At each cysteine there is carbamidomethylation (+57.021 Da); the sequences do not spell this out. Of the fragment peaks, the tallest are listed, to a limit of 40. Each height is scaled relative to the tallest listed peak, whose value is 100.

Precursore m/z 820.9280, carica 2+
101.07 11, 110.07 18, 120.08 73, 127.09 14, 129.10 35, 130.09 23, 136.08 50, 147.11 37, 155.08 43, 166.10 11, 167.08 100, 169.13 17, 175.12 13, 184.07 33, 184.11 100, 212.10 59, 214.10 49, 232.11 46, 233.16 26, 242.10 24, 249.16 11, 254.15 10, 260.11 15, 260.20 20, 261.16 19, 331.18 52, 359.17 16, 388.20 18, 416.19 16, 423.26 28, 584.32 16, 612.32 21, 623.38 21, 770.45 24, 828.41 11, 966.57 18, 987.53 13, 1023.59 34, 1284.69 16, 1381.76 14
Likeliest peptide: QMPGGFGPVFSIYLK (99%)
PTMs: none | Formula: C79H117N17O19S | Monoisotopic mass: 1639.8432 Da | Mass error: -1.1 ppm | Share of listed intensity explained: 50% | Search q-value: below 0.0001 | Protein's organism: Neurospora crassa | Observed mass: 1639.841 Da | Order not fixed by the main ion series: Q1-M2, G4-F6, P8-V9, S11-I12
Peak assignments: 147.11 y1+ +K, 260.20 y2+ +L, 423.26 y3+ +Y, 623.38 y5+ +SI, 770.45 y6+ +F, 966.57 y8+ +PV, 1023.59 y9+ +G, 1284.69 y12+ +GGF, 1381.76 y13+ +P, 260.11 b2+ +QM, 129.10 y1-H2O+, 130.09 y1-NH3+, 242.10 b2-H2O+, 101.07 a1+, 232.11 a2+, 212.10 int PGG, 254.15 int GPV, 359.17 int PGGF, 416.19 int PGGFG, 120.08 immonium F, 136.08 immonium Y

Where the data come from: Sample source (organism): Neurospora crassa. Sample details: strain: FGSC 2489; genotype: wild type; medium: Vogel's salts, pre-grown on 2% sucrose; treatment: D-xylose; dose: 2 mM; time: 2 minute. Protein cleavage by trypsin. Instrument used: Q Exactive.